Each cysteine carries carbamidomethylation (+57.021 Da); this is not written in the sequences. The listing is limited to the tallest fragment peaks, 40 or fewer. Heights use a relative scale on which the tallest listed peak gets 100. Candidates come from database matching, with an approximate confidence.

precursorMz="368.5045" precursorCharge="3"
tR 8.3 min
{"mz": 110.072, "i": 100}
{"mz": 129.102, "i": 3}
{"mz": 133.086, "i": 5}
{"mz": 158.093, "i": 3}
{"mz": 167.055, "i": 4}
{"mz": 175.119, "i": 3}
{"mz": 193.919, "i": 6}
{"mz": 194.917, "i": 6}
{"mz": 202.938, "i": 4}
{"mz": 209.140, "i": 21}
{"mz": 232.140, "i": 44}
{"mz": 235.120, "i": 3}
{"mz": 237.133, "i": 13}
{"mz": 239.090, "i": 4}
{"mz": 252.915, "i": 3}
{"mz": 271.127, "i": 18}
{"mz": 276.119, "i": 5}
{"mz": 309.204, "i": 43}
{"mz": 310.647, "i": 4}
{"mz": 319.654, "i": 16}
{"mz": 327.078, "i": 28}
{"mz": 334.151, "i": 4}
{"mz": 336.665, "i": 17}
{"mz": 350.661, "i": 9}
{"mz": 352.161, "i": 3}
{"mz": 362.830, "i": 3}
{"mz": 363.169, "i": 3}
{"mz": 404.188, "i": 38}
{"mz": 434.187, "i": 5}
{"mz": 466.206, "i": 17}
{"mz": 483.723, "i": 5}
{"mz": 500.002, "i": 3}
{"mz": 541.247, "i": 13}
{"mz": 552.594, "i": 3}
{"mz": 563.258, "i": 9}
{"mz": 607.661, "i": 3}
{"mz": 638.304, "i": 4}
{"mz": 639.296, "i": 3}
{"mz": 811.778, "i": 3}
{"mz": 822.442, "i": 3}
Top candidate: HVDNPHGDGR
Match confidence: 99%
Elemental formula: C44H66N18O16
Monoisotopic mass: 1102.4904 Da
Precursor mass error: +1.1 ppm
Matched intensity: 69%
Taxon: Homo sapiens
Order taken from the database: G7-D8
Peak labels: 110.07 imm H | 158.09 y1-17 | 175.12 y1 | 209.14 a2 | 232.14 y2 | 235.12 internal PH | 237.13 b2 | 271.13 y5(2+) | 310.65 y6-18(2+) | 319.65 y6(2+) | 334.15 b3-18 | 350.66 b6(2+) | 352.16 b3 | 362.83 precursor-17(3+) | 404.19 y4 | 434.19 y8(2+) | 466.21 b4 | 483.72 y9(2+) | 541.25 y5 | 563.26 b5 | 638.30 y6

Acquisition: This sample is of Homo sapiens origin. Sample details: strain: HEK293T; medium: DMEM with 10% fetal calf serum and 2 mM glutamine; method: Q Exactive, HCD, label-free. Enzymatic digestion was performed using trypsin. Tandem mass spectra were obtained by HCD.